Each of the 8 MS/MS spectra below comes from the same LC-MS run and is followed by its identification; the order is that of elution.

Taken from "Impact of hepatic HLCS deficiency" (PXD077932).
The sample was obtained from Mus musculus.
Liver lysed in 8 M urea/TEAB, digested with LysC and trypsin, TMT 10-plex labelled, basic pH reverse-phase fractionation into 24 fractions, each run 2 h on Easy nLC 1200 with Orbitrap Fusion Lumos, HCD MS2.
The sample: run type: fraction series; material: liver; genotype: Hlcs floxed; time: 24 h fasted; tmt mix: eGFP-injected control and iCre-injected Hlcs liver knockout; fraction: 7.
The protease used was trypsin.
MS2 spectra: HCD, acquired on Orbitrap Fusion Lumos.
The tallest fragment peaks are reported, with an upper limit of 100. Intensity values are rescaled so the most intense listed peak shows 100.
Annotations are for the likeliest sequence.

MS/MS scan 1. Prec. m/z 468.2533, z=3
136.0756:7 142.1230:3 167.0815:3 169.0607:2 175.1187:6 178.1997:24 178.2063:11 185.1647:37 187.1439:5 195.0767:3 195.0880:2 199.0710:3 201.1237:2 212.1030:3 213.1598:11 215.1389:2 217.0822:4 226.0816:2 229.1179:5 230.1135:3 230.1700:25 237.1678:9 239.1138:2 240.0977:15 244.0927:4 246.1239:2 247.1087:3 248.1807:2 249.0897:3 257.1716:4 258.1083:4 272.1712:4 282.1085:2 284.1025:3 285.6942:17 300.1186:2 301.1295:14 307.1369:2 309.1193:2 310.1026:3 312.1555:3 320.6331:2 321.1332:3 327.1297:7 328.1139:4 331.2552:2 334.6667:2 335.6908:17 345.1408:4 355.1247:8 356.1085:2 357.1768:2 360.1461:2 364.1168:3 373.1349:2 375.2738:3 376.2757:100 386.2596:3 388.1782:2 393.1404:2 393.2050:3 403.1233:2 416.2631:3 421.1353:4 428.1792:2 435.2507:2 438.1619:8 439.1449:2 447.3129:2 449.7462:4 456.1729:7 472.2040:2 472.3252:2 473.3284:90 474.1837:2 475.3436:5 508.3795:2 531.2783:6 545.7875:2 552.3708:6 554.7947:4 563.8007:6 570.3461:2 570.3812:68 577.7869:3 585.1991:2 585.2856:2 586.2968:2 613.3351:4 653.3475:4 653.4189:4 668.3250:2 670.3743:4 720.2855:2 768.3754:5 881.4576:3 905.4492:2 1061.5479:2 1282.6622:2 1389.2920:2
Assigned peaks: 376.2757 is y1 | 473.3284 is y2 | 237.1678 is y2^2 | 570.3812 is y3 | 285.6942 is y3^2 | 1061.5479 is y7 | 531.2783 is y7^2 | 213.1598 is b2 | 585.2856 is b5 | 552.3708 is y3-18 | 653.4189 is y4-64 | 668.3250 is b6-18 | 185.1647 is a2 | 199.0710 is int(DT-18) | 201.1237 is int(VE-28) | 217.0822 is int(DT) | 229.1179 is int(VE) | 230.1135 is int(EQ-28) | 240.0977 is int(EQ-18) | 244.0927 is int(QD) | 249.0897 is int(TM[Oxidation]) | 258.1083 is int(EQ) | 327.1297 is int(QDT-18) | 345.1408 is int(QDT) | 355.1247 is int(EQD-18) | 357.1768 is int(VEQ) | 364.1168 is int(DTM[Oxidation]) | 373.1349 is int(EQD) | 472.2040 is int(VEQD) | 474.1837 is int(EQDT) | 230.1700 is intact tag
Peptide call: IVEQDTM[Oxidation]PPK[TMT6plex] (0.99)

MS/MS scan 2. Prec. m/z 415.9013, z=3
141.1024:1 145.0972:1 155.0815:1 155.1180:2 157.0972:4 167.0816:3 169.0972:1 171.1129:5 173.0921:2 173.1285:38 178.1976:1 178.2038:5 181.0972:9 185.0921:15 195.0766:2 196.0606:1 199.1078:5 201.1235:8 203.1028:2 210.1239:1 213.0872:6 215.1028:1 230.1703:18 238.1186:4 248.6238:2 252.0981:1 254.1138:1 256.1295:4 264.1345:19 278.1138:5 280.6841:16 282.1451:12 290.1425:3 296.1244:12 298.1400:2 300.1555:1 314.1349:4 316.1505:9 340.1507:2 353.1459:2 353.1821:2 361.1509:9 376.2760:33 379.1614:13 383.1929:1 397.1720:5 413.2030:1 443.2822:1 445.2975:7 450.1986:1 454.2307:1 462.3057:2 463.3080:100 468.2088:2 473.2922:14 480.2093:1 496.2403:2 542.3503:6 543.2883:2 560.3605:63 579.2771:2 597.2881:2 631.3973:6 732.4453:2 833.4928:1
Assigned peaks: 376.2760 is y1 | 463.3080 is y2 | 560.3605 is y3 | 280.6841 is y3^2 | 631.3973 is y4 | 732.4453 is y5 | 833.4928 is y6 | 201.1235 is b2 | 316.1505 is b3 | 413.2030 is b4 | 445.2975 is y2-18 | 542.3503 is y3-18 | 298.1400 is b3-18 | 496.2403 is b5-18 | 597.2881 is b6-18 | 173.1285 is a2 | 141.1024 is int(AP-28) | 145.0972 is int(TA-28) | 155.0815 is int(TA-18) | 157.0972 is int(PS-28) | 167.0816 is int(PS-18) | 169.0972 is int(AP) | 171.1129 is int(PT-28) | 173.0921 is int(TA) | 181.0972 is int(PT-18) | 185.0921 is int(PS) | 199.1078 is int(PT) | 203.1028 is int(TT) | 213.0872 is int(DP) | 215.1028 is int(VD) | 238.1186 is int(APS-18) | 256.1295 is int(APS) | 282.1451 is int(PTT-18) | 296.1244 is int(DPT-18) | 300.1555 is int(PTT) | 314.1349 is int(DPT) | 230.1703 is intact tag
Peptide call: TVDPTTAPSK[TMT6plex] (0.99)

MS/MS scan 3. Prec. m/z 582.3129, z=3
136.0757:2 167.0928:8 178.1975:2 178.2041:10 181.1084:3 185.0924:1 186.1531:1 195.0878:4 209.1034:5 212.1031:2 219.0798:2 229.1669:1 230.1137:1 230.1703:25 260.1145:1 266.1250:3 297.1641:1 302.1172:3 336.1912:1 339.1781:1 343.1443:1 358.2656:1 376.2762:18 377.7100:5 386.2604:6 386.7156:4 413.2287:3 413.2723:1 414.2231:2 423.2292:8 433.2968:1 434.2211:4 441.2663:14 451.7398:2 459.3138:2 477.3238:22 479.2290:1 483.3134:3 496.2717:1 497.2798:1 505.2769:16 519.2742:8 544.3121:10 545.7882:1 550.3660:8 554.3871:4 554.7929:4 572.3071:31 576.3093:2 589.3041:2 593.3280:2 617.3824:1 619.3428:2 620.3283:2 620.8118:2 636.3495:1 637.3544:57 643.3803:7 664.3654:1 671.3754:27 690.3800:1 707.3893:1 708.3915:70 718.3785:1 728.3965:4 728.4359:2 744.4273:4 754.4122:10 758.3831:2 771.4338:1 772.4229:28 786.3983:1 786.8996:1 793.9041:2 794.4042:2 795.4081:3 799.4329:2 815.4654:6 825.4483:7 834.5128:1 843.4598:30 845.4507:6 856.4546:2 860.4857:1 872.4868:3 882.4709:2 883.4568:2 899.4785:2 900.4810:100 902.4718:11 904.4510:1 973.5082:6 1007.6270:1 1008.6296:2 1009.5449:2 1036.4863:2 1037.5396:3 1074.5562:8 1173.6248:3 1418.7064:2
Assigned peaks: 376.2762 is y1 | 477.3238 is y2 | 637.3544 is y3 | 708.3915 is y4 | 845.4507 is y5 | 423.2292 is y5^2 | 902.4718 is y6 | 451.7398 is y6^2 | 973.5082 is y7 | 1074.5562 is y8 | 1173.6248 is y9 | 1418.7064 is y11 | 441.2663 is b2 | 572.3071 is b3 | 671.3754 is b4 | 772.4229 is b5 | 843.4598 is b6 | 900.4810 is b7 | 1037.5396 is b8 | 519.2742 is b8^2 | 554.7929 is b9^2 | 358.2656 is y1-18 | 459.3138 is y2-18 | 619.3428 is y3-18 | 620.3283 is y3-17 | 690.3800 is y4-18 | 414.2231 is y5-18^2 | 754.4122 is b5-18 | 825.4483 is b6-18 | 882.4709 is b7-18 | 883.4568 is b7-17 | 545.7882 is b9-18^2 | 413.2723 is a2 | 544.3121 is a3 | 643.3803 is a4 | 744.4273 is a5 | 815.4654 is a6 | 872.4868 is a7 | 1009.5449 is a8 | 576.3093 is precursor-18^3 | 167.0928 is int(GH-28) | 181.1084 is int(HA-28) | 195.0878 is int(GH) | 209.1034 is int(HA) | 212.1031 is int(TAG-18) | 230.1137 is int(TAG) | 266.1250 is int(AGH) | 230.1703 is intact tag
Peptide call: [TMT6plex]-PNMVTAGHAC[Carbamidomethyl]TK[TMT6plex] (0.99)

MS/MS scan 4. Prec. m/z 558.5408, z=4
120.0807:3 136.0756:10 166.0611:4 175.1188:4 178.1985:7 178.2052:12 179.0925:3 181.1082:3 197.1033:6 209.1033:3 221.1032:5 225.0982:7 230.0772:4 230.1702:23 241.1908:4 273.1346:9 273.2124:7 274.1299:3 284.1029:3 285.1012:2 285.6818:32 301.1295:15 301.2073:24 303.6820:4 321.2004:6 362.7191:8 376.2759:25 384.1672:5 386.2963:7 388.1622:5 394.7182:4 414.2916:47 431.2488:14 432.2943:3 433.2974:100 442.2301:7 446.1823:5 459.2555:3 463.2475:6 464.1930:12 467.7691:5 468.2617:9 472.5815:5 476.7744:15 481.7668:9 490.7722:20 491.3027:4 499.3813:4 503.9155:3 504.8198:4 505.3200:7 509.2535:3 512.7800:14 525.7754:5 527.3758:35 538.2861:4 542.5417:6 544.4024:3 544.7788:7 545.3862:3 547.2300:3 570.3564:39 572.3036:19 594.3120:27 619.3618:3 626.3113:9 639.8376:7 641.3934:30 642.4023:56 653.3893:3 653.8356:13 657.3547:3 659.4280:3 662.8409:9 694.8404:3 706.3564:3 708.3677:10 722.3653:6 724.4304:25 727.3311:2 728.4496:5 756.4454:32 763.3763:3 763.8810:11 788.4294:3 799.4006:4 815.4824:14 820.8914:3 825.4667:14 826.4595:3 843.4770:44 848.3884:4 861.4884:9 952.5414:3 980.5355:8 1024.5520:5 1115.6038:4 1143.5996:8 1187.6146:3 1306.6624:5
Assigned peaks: 376.2759 is y1 | 433.2974 is y2 | 570.3564 is y3 | 285.6818 is y3^2 | 641.3934 is y4 | 321.2004 is y4^2 | 788.4294 is y5 | 394.7182 is y5^2 | 463.2475 is y6^2 | 544.7788 is y7^2 | 626.3113 is y8^2 | 694.8404 is y9^2 | 301.2073 is b1 | 414.2916 is b2 | 527.3758 is b3 | 642.4023 is b4 | 756.4454 is b5 | 843.4770 is b6 | 980.5355 is b7 | 490.7722 is b7^2 | 1143.5996 is b8 | 572.3036 is b8^2 | 1306.6624 is b9 | 653.8356 is b9^2 | 722.3653 is b10^2 | 724.4304 is y5-64 | 362.7191 is y5-64^2 | 861.4884 is y6-64 | 431.2488 is y6-64^2 | 1024.5520 is y7-64 | 512.7800 is y7-64^2 | 1187.6146 is y8-64 | 594.3120 is y8-64^2 | 662.8409 is y9-64^2 | 825.4667 is b6-18 | 481.7668 is b7-18^2 | 273.2124 is a1 | 386.2963 is a2 | 499.3813 is a3 | 728.4496 is a5 | 815.4824 is a6 | 952.5414 is a7 | 1115.6038 is a8 | 542.5417 is precursor-64^4 | 181.1082 is int(AH-28) | 197.1033 is int(SH-28) | 209.1033 is int(AH) | 225.0982 is int(SH) | 230.0772 is int(N[Deamidated]N) | 273.1346 is int(HY-28) | 285.1012 is int(HM[Oxidation]) | 301.1295 is int(HY) | 388.1622 is int(SHY) | 464.1930 is int(HYY) | 136.0756 is Y immonium | 230.1702 is intact tag
Peptide call: [TMT6plex]-ALLN[Deamidated]NSHYYHM[Oxidation]AHGK[TMT6plex] (0.98)

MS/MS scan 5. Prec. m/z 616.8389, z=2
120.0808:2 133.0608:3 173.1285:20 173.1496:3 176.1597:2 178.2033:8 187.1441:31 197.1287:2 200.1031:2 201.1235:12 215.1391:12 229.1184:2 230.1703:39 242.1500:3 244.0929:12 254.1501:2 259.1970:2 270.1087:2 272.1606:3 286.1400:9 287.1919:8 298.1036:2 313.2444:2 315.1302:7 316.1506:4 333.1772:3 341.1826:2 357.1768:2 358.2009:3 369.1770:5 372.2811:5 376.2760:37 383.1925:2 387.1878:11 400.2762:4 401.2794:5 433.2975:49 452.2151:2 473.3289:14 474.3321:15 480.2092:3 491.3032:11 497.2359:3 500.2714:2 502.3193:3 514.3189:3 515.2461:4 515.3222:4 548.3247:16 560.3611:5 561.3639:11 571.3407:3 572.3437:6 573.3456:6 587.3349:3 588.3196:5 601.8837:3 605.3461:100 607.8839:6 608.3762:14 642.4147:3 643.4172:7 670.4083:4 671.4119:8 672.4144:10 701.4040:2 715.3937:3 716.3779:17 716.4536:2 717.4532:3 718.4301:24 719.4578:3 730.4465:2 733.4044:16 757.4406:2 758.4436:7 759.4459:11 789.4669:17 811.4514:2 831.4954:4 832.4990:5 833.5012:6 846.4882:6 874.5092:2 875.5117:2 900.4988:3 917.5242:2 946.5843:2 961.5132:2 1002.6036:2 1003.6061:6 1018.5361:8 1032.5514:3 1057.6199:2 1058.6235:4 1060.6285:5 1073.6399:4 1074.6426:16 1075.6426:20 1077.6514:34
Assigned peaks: 376.2760 is y1 | 491.3032 is y2 | 605.3461 is y3 | 718.4301 is y4 | 789.4669 is y5 | 917.5242 is y6 | 1032.5514 is y7 | 201.1235 is b2 | 316.1506 is b3 | 515.2461 is b5 | 587.3349 is y3-18 | 588.3196 is y3-17 | 701.4040 is y4-17 | 900.4988 is y6-17 | 497.2359 is b5-18 | 173.1285 is a2 | 315.1302 is int(DQA) | 357.1768 is int(LDQ) | 230.1703 is intact tag
Peptide call: SLDQAINDK[TMT6plex] (0.99)

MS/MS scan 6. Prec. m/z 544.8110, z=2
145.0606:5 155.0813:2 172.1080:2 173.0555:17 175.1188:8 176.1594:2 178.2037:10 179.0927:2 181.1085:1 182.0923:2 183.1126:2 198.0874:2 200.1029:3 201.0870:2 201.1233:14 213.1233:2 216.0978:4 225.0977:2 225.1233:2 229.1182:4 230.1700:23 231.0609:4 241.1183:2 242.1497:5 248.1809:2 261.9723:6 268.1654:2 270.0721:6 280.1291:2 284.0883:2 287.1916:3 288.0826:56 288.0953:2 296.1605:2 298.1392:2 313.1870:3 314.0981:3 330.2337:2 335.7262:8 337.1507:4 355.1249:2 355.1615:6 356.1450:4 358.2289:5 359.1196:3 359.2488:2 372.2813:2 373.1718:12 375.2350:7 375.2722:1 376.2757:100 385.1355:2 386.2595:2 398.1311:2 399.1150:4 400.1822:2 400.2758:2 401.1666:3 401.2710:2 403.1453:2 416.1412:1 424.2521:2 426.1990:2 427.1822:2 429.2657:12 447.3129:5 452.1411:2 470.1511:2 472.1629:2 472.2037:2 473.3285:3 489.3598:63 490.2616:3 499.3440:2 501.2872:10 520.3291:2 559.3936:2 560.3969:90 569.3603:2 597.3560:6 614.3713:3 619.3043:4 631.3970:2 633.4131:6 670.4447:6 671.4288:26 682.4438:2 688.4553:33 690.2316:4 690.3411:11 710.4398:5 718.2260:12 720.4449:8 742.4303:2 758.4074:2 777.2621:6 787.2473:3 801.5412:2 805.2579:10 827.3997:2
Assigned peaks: 376.2757 is y1 | 489.3598 is y2 | 560.3969 is y3 | 688.4553 is y4 | 801.5412 is y5 | 401.2710 is y5^2 | 173.0555 is b2 | 288.0826 is b3 | 401.1666 is b4 | 359.2488 is y1-17 | 670.4447 is y4-18 | 671.4288 is y4-17 | 270.0721 is b3-18 | 145.0606 is a2 | 373.1718 is a4 | 172.1080 is int(QA-28) | 200.1029 is int(QA) | 201.1233 is int(DL-28) | 229.1182 is int(DL) | 231.0609 is int(DD) | 242.1497 is int(LQ) | 313.1870 is int(LQA) | 472.2037 is int(DDLQ) | 230.1700 is intact tag
Peptide call: GDDLQAIK[TMT6plex] (0.99)

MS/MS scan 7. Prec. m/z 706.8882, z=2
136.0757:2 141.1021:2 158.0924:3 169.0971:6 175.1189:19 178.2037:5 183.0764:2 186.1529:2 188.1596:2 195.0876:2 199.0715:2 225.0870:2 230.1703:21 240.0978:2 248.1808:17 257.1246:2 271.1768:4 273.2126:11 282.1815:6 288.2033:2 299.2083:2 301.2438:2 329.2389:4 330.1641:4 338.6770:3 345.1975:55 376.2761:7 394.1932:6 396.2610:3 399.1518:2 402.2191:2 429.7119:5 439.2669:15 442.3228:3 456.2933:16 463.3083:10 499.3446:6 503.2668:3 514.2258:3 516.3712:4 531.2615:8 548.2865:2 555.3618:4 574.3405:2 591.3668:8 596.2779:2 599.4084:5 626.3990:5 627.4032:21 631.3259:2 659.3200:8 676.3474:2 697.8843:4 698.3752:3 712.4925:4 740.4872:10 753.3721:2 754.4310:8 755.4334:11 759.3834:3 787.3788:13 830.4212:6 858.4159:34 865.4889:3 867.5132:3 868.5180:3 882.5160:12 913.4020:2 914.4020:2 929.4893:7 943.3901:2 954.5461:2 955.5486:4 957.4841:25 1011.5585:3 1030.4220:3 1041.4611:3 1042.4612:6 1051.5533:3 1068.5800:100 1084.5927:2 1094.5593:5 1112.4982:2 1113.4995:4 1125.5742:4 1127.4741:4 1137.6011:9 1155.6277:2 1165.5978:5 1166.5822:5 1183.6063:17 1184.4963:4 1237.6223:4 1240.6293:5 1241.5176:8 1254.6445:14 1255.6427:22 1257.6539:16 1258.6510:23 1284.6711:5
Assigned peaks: 175.1189 is y1 | 288.2033 is y2 | 456.2933 is y4 | 555.3618 is y5 | 626.3990 is y6 | 882.5160 is y8 | 1011.5585 is y9 | 1068.5800 is y10 | 345.1975 is b1 | 402.2191 is b2 | 531.2615 is b3 | 659.3200 is b4 | 787.3788 is b5 | 858.4159 is b6 | 957.4841 is b7 | 1125.5742 is b9 | 158.0924 is y1-17 | 271.1768 is y2-17 | 439.2669 is y4-17 | 865.4889 is y8-17 | 1051.5533 is y10-17 | 503.2668 is a3 | 631.3259 is a4 | 759.3834 is a5 | 830.4212 is a6 | 929.4893 is a7 | 697.8843 is precursor-18^2 | 698.3752 is precursor-17^2 | 141.1021 is int(PA-28) | 169.0971 is int(PA) | 257.1246 is int(QQ) | 282.1815 is int(PAL) | 230.1703 is intact tag
Peptide call: [TMT6plex]-N[Deamidated]GEQQAVPALR (0.99)

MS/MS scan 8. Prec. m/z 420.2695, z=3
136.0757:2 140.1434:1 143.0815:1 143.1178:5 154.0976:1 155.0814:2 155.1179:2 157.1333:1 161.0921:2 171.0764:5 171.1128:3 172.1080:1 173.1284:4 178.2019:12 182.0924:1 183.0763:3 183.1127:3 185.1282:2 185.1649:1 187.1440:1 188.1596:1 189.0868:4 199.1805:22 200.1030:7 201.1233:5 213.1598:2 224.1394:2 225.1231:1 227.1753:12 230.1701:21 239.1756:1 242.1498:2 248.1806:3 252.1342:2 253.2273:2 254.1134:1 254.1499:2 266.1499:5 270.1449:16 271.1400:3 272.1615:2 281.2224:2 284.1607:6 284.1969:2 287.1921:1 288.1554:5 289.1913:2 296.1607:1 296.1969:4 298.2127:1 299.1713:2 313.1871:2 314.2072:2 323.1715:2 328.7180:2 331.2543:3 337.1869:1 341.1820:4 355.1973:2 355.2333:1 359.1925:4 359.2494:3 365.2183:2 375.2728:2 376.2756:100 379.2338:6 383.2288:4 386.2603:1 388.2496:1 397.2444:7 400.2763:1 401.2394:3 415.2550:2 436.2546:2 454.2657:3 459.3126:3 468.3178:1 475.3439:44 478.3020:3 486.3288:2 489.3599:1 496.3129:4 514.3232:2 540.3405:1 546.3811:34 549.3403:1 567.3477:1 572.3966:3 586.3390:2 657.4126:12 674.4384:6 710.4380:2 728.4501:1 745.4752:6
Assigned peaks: 376.2756 is y1 | 475.3439 is y2 | 546.3811 is y3 | 674.4384 is y4 | 745.4752 is y5 | 227.1753 is b2 | 314.2072 is b3 | 415.2550 is b4 | 514.3232 is b5 | 359.2494 is y1-17 | 657.4126 is y4-17 | 728.4501 is y5-17 | 296.1969 is b3-18 | 397.2444 is b4-18 | 496.3129 is b5-18 | 567.3477 is b6-18 | 199.1805 is a2 | 486.3288 is a5 | 143.1178 is int(VA-28) | 161.0921 is int(ST-28) | 171.0764 is int(ST-18) | 171.1128 is int(VA) | 172.1080 is int(AQ-28) | 173.1284 is int(LS-28) | 183.1127 is int(LS-18) | 189.0868 is int(ST) | 200.1030 is int(AQ) | 201.1233 is int(LS) | 254.1499 is int(TVA-18) | 270.1449 is int(STV-18) | 271.1400 is int(AQA) | 272.1615 is int(TVA) | 288.1554 is int(STV) | 299.1713 is int(VAQ) | 359.1925 is int(STVA) | 401.2394 is int(LSTV) | 230.1701 is intact tag
Peptide call: LLSTVAQAVK[TMT6plex] (0.99)